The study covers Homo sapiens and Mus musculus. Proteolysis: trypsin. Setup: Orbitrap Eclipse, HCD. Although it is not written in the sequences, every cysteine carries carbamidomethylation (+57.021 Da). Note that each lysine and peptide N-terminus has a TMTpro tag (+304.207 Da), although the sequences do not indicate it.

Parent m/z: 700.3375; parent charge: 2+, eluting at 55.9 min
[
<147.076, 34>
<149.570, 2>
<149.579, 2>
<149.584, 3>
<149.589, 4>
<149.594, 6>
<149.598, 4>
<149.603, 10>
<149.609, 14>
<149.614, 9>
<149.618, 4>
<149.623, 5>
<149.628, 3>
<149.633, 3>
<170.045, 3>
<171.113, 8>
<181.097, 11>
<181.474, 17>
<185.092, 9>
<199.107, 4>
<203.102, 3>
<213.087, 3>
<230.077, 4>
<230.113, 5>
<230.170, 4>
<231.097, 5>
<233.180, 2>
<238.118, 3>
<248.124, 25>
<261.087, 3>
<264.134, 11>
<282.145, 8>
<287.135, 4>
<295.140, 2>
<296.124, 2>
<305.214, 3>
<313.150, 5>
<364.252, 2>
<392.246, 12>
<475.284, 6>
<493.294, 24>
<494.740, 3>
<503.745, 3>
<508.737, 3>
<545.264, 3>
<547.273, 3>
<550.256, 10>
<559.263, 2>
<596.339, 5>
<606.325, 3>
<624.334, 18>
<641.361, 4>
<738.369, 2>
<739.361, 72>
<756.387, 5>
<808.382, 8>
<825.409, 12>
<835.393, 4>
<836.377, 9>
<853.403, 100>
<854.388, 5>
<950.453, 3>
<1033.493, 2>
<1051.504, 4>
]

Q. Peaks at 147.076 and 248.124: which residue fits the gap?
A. Taking the difference yields 101.048, in agreement with threonine (T), residue mass 101.048.

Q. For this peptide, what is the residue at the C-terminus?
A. Glutamine, i.e. Q.

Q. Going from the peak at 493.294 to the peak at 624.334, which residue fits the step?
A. A gap of 131.040 fits methionine (M), residue mass 131.040.

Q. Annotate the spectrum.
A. 147.08 is y1 +Q; 248.12 is y2 +T; 547.27 is y5 +PTT; 392.25 is b1 +S; 493.29 is b2 +T; 624.33 is b3 +M; 739.36 is b4 +D; 853.40 is b5 +N; 950.45 is b6 +P; 1051.50 is b7 +T; 230.11 is y2-H2O; 231.10 is y2-NH3; 475.28 is b2-H2O; 606.33 is b3-H2O; 835.39 is b5-H2O; 836.38 is b5-NH3; 1033.49 is b7-H2O; 364.25 is a1; 596.34 is a3; 825.41 is a5; 171.11 is int. PT-CO; 181.10 is int. PT-H2O; 185.09 is int. TT-H2O; 199.11 is int. PT; 203.10 is int. TT; 230.08 is int. DN; 295.14 is int. NPT-H2O; 313.15 is int. NPT; 305.21 is whole tag

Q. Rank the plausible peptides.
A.
1. STMDNPTTTQ (99%)